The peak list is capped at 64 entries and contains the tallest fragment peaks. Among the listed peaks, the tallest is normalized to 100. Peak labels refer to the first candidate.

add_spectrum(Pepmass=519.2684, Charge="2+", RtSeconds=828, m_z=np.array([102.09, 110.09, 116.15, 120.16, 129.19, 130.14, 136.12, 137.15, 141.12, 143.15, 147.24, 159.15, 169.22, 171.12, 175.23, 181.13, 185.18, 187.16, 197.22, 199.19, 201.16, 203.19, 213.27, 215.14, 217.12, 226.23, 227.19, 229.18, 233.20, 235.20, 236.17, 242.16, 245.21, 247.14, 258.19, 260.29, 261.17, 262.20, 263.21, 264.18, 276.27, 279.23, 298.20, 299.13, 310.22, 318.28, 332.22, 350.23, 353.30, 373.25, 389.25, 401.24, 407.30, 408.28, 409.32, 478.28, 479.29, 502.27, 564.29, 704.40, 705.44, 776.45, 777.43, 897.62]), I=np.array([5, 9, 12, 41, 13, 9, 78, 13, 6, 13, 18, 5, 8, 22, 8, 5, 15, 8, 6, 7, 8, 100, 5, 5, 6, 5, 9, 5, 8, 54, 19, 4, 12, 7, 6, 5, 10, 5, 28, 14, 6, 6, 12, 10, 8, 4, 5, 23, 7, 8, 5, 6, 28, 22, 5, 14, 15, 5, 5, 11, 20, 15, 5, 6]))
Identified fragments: 147.24 is y(1), 310.22 is y(2), 407.30 is y(3), 478.28 is y(4), 704.40 is y(6), 263.21 is b(2), 129.19 is y(1)-18, 389.25 is y(3)-18, 245.21 is b(2)-18, 235.20 is a(2), 136.12 is imm Y
Candidate: VYAPEAPYK
Match confidence: very strong
Mods: none | Calculated mass: 1036.5229 Da | Precursor error: -0.7 ppm | Share of listed intensity explained: 31% | Cleavages seen: 6 of 8 | Source protein: Sister chromatid cohesion protein PDS5 homolog B-B isoform X1 (551462, A0A7M7GL74) | Protein positions: 80-88 | Neutral mass: 1036.522 Da | Residues whose order the peaks leave open: V1-Y2, P4-E5

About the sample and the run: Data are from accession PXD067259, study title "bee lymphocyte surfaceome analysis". The sample was taken from Apis mellifera. Experimental condition: material: hemocytes; extract: cell-surface tryptic shaving peptides. Enzymatic digestion was performed using trypsin. Run on Orbitrap Exploris 240, fragmented with HCD. MS2 resolution: low (0.5 m/z tolerance).